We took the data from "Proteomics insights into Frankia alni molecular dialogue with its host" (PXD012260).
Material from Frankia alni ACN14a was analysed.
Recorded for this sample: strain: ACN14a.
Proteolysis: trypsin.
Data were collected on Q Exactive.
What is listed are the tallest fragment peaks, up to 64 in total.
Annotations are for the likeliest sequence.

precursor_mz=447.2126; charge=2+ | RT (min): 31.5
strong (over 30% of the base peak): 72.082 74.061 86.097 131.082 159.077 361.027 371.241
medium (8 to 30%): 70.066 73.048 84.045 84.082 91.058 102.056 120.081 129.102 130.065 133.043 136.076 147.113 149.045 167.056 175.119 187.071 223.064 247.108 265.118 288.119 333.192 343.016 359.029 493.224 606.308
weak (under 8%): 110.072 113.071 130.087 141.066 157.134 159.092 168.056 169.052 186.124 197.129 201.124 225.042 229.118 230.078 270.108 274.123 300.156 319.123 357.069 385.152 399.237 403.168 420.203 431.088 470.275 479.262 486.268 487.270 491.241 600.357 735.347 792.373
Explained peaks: y1 +K = 147.113, y2 +W = 333.192, y3 +C[Carbamidomethyl] = 493.224, y4 +L = 606.308, y5 +E = 735.347, y6 +G = 792.373, b2 +TG = 159.077, b3 +E = 288.119, y1-H2O = 129.102, y1-NH3 = 130.087, b2-H2O = 141.066, b3-H2O = 270.108, a1 = 74.061, a2 = 131.082, internal GEL = 300.156, internal ELC[Carbamidomethyl]-H2O = 385.152, internal ELC[Carbamidomethyl] = 403.168, imm(E-H2O) = 84.045, imm(K-NH3) = 84.082, imm(L/I) = 86.097, imm(E) = 102.056, imm(C(cam)) = 133.043, imm(W) = 159.092
Assignment: TGELC[Carbamidomethyl]WK, confident
Modified residues: carbamidomethylation on C5
Monoisotopic mass: 892.4113 Da
Share of listed intensity explained: 47%
Backbone bonds with an ion: 6 of 6
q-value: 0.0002
Protein match: Threonine--tRNA ligase (thrS, Q0RFD7)
Organism: Frankia alni
Measured neutral mass: 892.411 Da
Order not fixed by the main ion series: none